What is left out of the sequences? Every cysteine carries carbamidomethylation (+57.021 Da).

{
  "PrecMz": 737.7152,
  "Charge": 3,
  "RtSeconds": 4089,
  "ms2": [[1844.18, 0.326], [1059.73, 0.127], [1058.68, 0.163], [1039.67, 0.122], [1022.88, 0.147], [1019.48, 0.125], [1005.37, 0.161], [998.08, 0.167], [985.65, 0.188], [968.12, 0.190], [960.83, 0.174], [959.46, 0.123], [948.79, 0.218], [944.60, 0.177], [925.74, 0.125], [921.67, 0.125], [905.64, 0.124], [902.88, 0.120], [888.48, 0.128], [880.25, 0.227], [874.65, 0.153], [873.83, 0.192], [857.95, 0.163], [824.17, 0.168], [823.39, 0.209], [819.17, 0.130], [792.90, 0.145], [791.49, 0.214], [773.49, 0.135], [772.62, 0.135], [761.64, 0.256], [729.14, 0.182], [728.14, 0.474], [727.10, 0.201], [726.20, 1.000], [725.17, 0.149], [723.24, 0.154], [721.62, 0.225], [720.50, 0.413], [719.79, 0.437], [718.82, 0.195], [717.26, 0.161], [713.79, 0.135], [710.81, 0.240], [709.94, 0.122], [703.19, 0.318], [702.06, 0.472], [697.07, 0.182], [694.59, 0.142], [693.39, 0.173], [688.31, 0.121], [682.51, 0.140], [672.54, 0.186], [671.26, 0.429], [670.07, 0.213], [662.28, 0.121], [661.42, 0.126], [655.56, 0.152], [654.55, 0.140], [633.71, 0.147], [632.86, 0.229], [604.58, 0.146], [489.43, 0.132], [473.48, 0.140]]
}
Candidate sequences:
#1 NSLHLLMETLN[Deamidated]ATTPHYVR (weak, 50%)
#2 NSLHLLMETLNATTPHYVR as its M+1 isotope (very weak, 30%)
#3 N[Deamidated]SLHLLMETLNATTPHYVR (very weak, 10%)
From protein: Unconventional myosin-Va (Myo5a, Q99104); Taxon: Mus musculus; Measured neutral mass: 2210.124 Da
Fragment annotation, taking the likeliest candidate:
671.26 → y5
772.62 → y6
944.60 → y8
702.06 → y12++
948.79 → y16++
1005.37 → y17++
1039.67 → b9
670.07 → b12++
720.50 → b13++
1019.48 → b18++
791.49 → b7-H2O

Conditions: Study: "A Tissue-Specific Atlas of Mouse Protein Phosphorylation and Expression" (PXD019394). The sample analysed here came from Mus musculus. Recorded for this sample: run type: fraction series; material: brain; extract: whole proteome, in-gel tryptic digest; fraction: 2. Enzyme: trypsin. Data were collected with CID fragmentation on LTQ Orbitrap. Fragments were measured at unit resolution, so match them within 0.5 m/z.